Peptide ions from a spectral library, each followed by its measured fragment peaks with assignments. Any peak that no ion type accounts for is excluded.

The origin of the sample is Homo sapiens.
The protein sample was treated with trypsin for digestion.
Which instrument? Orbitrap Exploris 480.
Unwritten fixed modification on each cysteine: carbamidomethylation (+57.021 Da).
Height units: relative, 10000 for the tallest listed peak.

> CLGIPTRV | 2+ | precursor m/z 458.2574
133.043 <2009> a1,
143.118 <328> internal LG-CO,
171.112 <179> internal LG,
199.107 <188> internal PT,
236.646 <390> y4++,
246.127 <9263> a2,
257.161 <132> y2-NH3,
274.122 <2092> b2,
274.184 <150> y2,
313.132 <240> b3-H2O,
313.185 <102> y6-NH3++,
331.143 <4756> b3,
355.209 <325> internal PTR,
375.236 <179> y3,
399.722 <118> b7++,
416.233 <562> a4,
444.226 <155> b4,
449.253 <189> precursor-H2O++,
454.279 <141> y4-H2O,
455.261 <1153> y4-NH3,
472.288 <7871> y4,
585.373 <670> y5,
625.363 <133> y6-NH3,
642.394 <10000> y6,
755.478 <1226> y7
Certainty: 99%

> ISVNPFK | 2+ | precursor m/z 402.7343
120.081 <1761> imm F,
129.103 <1478> y1-H2O,
130.086 <724> y1-NH3,
147.113 <1362> y1,
173.129 <2236> a2,
201.123 <1909> b2,
217.135 <657> internal PF-CO,
245.128 <1040> internal PF,
294.181 <844> y2,
301.152 <1062> internal SVN,
391.233 <7520> y3,
488.247 <1130> y4-NH3,
505.278 <2343> y4,
604.344 <2053> y5,
691.379 <10000> y6
Certainty: 99%